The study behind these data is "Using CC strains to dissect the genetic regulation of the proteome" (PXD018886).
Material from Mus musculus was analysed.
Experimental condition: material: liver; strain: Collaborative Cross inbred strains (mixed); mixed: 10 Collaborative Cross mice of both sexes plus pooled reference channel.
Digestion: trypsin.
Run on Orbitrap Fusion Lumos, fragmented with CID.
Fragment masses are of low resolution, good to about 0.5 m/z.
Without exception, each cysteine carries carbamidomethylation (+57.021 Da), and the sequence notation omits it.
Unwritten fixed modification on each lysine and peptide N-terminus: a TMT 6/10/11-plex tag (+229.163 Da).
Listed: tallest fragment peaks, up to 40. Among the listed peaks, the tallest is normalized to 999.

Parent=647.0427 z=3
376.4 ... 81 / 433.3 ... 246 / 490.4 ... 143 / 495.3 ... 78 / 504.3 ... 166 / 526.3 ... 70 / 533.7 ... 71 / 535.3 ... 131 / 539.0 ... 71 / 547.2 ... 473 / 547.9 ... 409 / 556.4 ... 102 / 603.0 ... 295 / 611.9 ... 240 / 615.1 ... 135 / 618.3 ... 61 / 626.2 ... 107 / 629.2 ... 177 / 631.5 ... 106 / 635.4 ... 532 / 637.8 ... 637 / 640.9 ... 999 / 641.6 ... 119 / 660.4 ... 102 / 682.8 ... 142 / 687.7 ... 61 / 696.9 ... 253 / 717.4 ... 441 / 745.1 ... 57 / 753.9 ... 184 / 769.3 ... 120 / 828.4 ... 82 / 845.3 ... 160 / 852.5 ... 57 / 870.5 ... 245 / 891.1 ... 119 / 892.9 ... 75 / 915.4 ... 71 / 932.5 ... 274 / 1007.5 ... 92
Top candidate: LQLGQTHSQGLNGK
Certainty: 99%
Modifications: only the fixed ones
Calculated monoisotopic mass: 1938.1053 Da
Precursor mass error: +0.5 ppm
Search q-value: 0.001
Protein: 3'-5' exoribonuclease HELZ2 (Helz2, E9QAM5)
Residues: 515-528
Observed mass: 1938.106 Da
Order taken from the database: L1-Q2, L3-Q5
Labelled peaks: {"y1": 376.4, "y2": 433.3, "y3": 547.2, "y4": 660.4, "y5": 717.4, "y6": 845.3, "y7": 932.5, "y8++": 535.3, "y12+++": 490.4, "b5": 769.3, "b6": 870.5, "b7": 1007.5, "b7++": 504.3, "b8++": 547.9, "b9++": 611.9, "b11++": 696.9, "b12++": 753.9, "y8-H2O++": 526.3, "b6-H2O": 852.5, "b7-H2O++": 495.3, "b8-H2O++": 539.0, "b9-H2O++": 603.0, "b10-H2O++": 631.5, "b12-H2O++": 745.1, "a3": 556.4}